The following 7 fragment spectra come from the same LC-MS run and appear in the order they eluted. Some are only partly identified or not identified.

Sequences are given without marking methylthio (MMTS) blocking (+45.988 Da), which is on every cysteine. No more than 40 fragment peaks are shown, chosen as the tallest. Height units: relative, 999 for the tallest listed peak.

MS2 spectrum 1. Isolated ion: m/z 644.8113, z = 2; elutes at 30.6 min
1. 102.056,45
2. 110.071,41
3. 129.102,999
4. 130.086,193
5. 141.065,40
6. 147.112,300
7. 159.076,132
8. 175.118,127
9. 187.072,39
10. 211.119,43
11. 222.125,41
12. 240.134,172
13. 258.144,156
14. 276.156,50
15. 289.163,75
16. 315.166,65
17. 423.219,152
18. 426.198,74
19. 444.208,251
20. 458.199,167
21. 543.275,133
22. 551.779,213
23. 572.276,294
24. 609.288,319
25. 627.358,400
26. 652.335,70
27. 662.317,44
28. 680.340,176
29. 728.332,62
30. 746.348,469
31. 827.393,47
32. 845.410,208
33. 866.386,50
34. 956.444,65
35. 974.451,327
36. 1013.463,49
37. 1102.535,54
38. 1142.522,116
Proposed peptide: GEKEVHGEFEK (secure)
Annotation:
immonium E	102.056
immonium H	110.071
y1-H2O	129.102
y1-NH3	130.086
y1	147.112
a2	159.076
b2	187.072
y2-H2O	258.144
y2	276.156
b3	315.166
y3	423.219
b4-H2O	426.198
b4	444.208
b5	543.275
y9^2+	551.779
y5	609.288
a6	652.335
b6-H2O	662.317
b6	680.340
y6-H2O	728.332
y6	746.348
y7-H2O	827.393
y7	845.410
b8	866.386
y8-H2O	956.444
y8	974.451
b9	1013.463
y9	1102.535
b10	1142.522

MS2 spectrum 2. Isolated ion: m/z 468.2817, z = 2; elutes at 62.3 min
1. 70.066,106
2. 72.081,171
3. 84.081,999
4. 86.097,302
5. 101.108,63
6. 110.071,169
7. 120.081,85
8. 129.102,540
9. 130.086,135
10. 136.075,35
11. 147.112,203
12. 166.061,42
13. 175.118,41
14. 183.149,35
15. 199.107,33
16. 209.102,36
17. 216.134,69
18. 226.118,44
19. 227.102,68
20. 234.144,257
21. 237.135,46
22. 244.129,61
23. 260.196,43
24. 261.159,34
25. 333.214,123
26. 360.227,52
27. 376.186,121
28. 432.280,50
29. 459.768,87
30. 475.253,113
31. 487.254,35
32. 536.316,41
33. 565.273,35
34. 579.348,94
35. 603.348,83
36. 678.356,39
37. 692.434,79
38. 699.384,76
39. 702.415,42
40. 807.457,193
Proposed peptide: KDIFVVSK (secure)
Annotation:
immonium V	72.081
immonium K-NH3	84.081
immonium L/I	86.097
a1	101.108
immonium F	120.081
y1-H2O	129.102
y1-NH3	130.086
y1	147.112
a2	216.134
b2-H2O	226.118
b2-NH3	227.102
y2	234.144
b2	244.129
IF internal	261.159
y3	333.214
IFV internal	360.227
DIF internal	376.186
y4	432.280
prec-NH3^2+	459.768
DIFV internal	475.253
b4-NH3	487.254
y5	579.348
b5	603.348
y6	692.434
b6	702.415
y7	807.457

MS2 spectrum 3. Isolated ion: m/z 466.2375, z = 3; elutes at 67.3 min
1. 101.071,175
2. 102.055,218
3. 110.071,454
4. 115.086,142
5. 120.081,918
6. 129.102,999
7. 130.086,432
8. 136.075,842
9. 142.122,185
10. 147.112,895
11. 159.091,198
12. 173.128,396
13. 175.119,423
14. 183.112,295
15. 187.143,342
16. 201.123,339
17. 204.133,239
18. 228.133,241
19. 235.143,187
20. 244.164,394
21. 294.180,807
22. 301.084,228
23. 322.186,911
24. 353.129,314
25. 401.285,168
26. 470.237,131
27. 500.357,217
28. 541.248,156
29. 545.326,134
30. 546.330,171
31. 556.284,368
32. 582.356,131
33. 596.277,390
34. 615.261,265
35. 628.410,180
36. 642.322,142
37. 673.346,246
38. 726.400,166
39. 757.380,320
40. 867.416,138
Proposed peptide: LTDSLGHHVDFR (favoured)
Annotation:
immonium H	110.071
immonium F	120.081
y1	175.119
a2	187.143
y2	322.186
y11^2+	642.322
y5	673.346
y7	867.416

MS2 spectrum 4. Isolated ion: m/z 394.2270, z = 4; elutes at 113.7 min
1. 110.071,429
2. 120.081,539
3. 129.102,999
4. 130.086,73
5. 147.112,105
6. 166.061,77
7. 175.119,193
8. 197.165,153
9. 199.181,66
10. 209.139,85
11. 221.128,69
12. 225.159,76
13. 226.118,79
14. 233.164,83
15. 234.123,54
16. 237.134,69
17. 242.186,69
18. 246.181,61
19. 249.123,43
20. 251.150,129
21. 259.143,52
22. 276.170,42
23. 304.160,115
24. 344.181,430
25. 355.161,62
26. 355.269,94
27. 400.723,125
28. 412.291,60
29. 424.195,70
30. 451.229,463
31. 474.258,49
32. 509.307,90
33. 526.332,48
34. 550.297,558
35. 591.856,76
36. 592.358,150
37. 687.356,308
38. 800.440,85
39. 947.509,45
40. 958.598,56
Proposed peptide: KIIGNTFIHVFER (secure)
Annotation:
immonium H	110.071
immonium F	120.081
y1	175.119
HV-CO internal	209.139
TF-CO internal	221.128
b2-NH3	225.159
y3^2+	226.118
HV internal	237.134
b2	242.186
TF internal	249.123
IH internal	251.150
y2	304.160
y5^2+	344.181
b3	355.269
y6^2+	400.723
b4	412.291
y3	451.229
y7^2+	474.258
b5-NH3	509.307
b5	526.332
y4	550.297
y5	687.356
y6	800.440
y7	947.509

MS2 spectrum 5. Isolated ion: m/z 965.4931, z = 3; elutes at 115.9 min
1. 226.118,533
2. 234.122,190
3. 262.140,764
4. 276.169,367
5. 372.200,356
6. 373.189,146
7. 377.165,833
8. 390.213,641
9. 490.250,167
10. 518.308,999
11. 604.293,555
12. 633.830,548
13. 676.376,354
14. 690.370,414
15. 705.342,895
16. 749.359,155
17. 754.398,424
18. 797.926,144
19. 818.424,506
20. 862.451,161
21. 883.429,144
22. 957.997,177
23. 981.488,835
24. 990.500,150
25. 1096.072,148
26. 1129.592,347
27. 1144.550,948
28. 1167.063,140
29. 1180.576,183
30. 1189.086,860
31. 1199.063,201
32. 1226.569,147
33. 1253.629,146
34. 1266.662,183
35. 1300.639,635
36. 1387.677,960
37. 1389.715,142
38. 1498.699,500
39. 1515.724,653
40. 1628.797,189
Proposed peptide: KNFKPQGSIEHLQSGVYYLTNIDDK (secure)
Annotation:
b2-NH3	226.118
y2	262.140
FK internal	276.169
b3-H2O	372.200
b3-NH3	373.189
y3	377.165
b3	390.213
y4	490.250
b4	518.308
y5	604.293
b11^2+	633.830
b12^2+	690.370
y6	705.342
y13-H2O^2+	749.359
b13^2+	754.398
b14^2+	797.926
y7	818.424
y15^2+	883.429
y8	981.488
b10	1129.592
y9	1144.550
y21-NH3^2+	1180.576
y21^2+	1189.086
b11	1266.662
y11	1300.639
y12	1387.677
y13-NH3	1498.699
y13	1515.724
y14	1628.797

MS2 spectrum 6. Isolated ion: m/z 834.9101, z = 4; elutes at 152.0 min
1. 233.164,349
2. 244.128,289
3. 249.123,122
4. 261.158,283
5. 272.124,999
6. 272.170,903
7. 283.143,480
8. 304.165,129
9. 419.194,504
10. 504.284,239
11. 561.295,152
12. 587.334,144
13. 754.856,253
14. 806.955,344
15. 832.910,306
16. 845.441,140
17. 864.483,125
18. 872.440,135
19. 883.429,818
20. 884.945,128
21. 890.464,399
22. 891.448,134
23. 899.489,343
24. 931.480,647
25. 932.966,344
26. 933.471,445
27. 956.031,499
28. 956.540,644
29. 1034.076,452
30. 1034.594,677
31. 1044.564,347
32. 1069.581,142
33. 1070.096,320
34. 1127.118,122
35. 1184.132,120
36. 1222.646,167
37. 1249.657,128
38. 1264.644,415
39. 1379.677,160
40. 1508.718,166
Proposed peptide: ITKFEDGVFTGNYVTGVEDGYIQELEEKR (probable)
Annotation:
DGV internal	272.124
GVF internal	304.165
DGVF internal	419.194
y4	561.295
y12^2+	754.856
y14^2+	832.910
b8-H2O	872.440
y15^2+	883.429
b8	890.464
y7	931.480
y16^2+	932.966
y16^2+ M+1	933.471
y8	1044.564
y10	1264.644
y11	1379.677
y12	1508.718

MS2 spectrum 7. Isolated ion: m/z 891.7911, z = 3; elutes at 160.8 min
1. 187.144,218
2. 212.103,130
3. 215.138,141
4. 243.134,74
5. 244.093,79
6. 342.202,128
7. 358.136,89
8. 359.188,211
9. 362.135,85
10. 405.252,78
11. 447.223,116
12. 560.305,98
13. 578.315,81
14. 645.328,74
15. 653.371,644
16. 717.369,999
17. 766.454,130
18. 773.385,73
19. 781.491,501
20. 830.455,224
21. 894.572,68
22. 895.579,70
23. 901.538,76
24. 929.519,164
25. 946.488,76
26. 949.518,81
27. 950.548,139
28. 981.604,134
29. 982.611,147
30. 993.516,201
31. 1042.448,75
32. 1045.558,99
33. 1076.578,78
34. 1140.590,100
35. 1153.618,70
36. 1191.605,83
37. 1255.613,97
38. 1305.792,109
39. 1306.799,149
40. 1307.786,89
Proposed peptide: TLSYLLDGTVLNQDFYIPM(ox)QGIR (probable)
Annotation:
a2	187.144
b2	215.138
QD internal	244.093
LLD internal	342.202
NQD internal	358.136
y6^2+	359.188
b4-H2O	447.223
b5-H2O	560.305
b5	578.315
y6-CH4SO	653.371
y6	717.369
y7-CH4SO	766.454
y7	830.455
y8-CH4SO	929.519
b9-H2O	946.488
y8	993.516
b10-H2O	1045.558
y9	1140.590
y10-CH4SO	1191.605
y10	1255.613

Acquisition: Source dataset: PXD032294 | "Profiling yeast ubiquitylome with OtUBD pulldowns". This one is from Saccharomyces cerevisiae. Peptides were produced with trypsin as the protease. Instrument of acquisition: Q Exactive.